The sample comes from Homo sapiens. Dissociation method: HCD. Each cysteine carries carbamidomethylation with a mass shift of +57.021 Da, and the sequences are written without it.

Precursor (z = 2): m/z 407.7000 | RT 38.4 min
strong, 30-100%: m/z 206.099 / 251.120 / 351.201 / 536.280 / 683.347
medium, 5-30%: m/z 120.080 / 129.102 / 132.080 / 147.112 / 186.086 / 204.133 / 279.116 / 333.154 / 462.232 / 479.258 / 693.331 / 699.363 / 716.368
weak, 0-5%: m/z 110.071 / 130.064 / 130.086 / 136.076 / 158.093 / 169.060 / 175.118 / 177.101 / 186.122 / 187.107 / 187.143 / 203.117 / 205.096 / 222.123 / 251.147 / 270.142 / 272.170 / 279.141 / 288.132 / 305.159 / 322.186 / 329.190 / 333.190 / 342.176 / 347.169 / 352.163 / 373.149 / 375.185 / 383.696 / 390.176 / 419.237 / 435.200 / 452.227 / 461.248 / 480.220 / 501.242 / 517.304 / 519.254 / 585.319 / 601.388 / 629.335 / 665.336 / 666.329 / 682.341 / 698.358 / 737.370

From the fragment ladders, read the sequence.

From precursor m/z 407.7000 and charge 2+, the neutral mass comes to 813.385 Da.

Here is the y series, read from the C-terminus and starting from water plus a proton (19.018):
y1 147.112: +128.094 = K
y2 204.133: +57.021 = G
y3 351.201: +147.068 = F
y4 479.258: +128.057 = Q
y5 536.280: +57.022 = G
y6 683.347: +147.067 = F
Subtract the last y ion from the whole peptide (MH+): 131.05 = M

The peptide matched here is MFGQFGK; its mass is calculated as 813.384 Da.

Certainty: 0.99
Identified fragments: y5 536.280; y6 683.347; a2 251.120; y3 351.201; imm F 120.080; y2 204.133; internal FGQ 333.154; y1-H2O 129.102; internal GQ 186.086; y4-NH3 462.232; y1 147.112; b2 279.116; y4 479.258; y5-NH3 519.254; y4-H2O 461.248; internal FG 205.096; y2-H2O 186.122; y1-NH3 130.086; internal FGQF 480.220; internal FG-CO 177.101; y3-H2O 333.190; y6^2+ 342.176; internal GQ-CO 158.093; y2-NH3 187.107; internal GQFG 390.176